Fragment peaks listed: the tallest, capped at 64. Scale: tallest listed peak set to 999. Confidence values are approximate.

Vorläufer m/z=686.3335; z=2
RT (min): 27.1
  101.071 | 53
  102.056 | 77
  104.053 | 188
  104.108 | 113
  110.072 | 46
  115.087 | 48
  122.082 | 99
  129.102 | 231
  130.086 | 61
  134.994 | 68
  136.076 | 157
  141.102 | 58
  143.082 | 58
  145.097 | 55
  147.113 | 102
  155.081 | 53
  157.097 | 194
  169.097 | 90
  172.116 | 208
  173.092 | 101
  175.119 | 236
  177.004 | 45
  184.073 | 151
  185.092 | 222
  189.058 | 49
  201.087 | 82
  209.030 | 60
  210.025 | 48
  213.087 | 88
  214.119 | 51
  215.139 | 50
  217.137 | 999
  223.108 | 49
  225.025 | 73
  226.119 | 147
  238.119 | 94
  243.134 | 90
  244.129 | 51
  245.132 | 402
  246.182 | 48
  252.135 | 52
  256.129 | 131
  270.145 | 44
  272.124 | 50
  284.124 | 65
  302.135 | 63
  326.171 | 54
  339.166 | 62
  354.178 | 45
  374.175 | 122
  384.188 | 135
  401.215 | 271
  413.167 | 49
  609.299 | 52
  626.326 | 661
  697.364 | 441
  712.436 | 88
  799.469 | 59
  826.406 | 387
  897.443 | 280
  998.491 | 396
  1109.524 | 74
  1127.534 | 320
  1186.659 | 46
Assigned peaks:
101.071 immonium Q
102.056 immonium E
104.053 immonium M
141.102 internal-AP-CO
145.097 internal-TA-CO
155.081 internal-TA-H2O
169.097 internal-AP
173.092 internal-TA
175.119 y1+
201.087 internal-AE
215.139 internal-LE-CO
217.137 a2+
226.119 internal-PQ
243.134 internal-LE
245.132 b2+
272.124 internal-AEA
284.124 internal-ETA-H2O
302.135 internal-ETA
374.175 b3+
384.188 y3-NH3+
401.215 y3+
609.299 y5-NH3+
626.326 y5+
697.364 y6+
826.406 y7+
897.443 y8+
998.491 y9+
1109.524 y10-H2O+
1127.534 y10+
Proposed peptide: MLETAEAPQPER
Estimated confidence: 99%
Elemental formula: C57H94N16O21S
Monoisotopic mass: 1370.6500 Da
Bond coverage: 8 of 11
Measured neutral mass: 1370.652 Da
Stretches of unproven order: M1-L2, P8-Q9, P10-E11

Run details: Sample organism: Macrostomum lignano. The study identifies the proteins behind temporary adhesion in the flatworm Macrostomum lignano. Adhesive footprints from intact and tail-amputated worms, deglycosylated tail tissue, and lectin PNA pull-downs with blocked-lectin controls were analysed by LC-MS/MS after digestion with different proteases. Sample conditions: strain: DV1. Proteins were proteolysed with trypsin. The instrument was Q Exactive, and the fragmentation method was HCD.